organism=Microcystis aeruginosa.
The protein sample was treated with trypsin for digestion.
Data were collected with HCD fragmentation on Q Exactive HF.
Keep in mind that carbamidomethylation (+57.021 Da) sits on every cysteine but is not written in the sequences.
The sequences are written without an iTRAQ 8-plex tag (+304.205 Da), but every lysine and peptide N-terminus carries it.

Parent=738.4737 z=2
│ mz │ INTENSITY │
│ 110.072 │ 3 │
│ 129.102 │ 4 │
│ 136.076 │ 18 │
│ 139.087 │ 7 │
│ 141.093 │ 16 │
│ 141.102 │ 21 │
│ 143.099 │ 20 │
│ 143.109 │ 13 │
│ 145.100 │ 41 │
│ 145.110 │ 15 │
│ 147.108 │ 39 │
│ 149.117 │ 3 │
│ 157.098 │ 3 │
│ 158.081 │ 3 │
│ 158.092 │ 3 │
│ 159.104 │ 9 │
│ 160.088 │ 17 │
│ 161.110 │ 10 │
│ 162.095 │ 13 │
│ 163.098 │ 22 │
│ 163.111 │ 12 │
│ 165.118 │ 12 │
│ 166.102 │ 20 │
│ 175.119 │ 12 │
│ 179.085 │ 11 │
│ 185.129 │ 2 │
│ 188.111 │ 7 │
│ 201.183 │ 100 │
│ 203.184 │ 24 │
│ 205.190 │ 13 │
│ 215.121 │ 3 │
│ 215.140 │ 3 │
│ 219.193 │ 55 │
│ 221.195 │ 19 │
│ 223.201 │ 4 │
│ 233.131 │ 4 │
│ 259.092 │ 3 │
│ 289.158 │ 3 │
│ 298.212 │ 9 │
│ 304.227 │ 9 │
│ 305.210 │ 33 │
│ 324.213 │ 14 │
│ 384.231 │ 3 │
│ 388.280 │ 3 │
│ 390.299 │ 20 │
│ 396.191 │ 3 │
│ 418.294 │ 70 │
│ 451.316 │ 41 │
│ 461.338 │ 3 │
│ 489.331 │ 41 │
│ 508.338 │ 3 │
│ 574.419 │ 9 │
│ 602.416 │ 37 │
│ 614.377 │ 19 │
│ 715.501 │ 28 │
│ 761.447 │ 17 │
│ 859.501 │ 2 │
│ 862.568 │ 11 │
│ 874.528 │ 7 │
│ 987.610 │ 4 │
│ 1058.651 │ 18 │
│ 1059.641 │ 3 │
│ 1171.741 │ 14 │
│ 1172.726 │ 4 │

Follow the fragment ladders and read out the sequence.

The precursor ion (m/z 738.4737, charge 2+) has a neutral mass of 1474.933 Da.

y ions in order from the C-terminus, measured from water plus a proton (19.018):
y1 451.316: +432.298 = K(+304.21)
y2 614.377: +163.061 = Y
y3 761.447: +147.070 = F
y4 874.528: +113.081 = L/I
y5 987.610: +113.082 = L/I
y6 1058.651: +71.041 = A
From the end of the y ladder to the whole peptide (MH+): 417.29 = L/I with the terminal +304.21

Beginning at a proton (1.007), read the b ions from the N-terminus:
b1 418.294: +417.287 = L/I with the terminal +304.21
b2 489.331: +71.037 = A
b3 602.416: +113.085 = L/I
b4 715.501: +113.085 = L/I
b5 862.568: +147.067 = F
Interval from the last b ion to the full peptide (MH+ less H2O): 595.36 = a mass that would fit K(+304.21) + Y

With a calculated mass of 1474.937 Da, IALLFYK is the matched peptide. Telling L from I takes more than these masses.

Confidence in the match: 99%
Annotated peaks:
418.294,b1
451.316,y1
489.331,b2
602.416,b3
305.210,intact tag
715.501,b4
390.299,a1
614.377,y2
1058.651,y6
136.076,immonium Y
761.447,y3
862.568,b5
298.212,int. ALL
574.419,a3
874.528,y4
987.610,y5
461.338,a2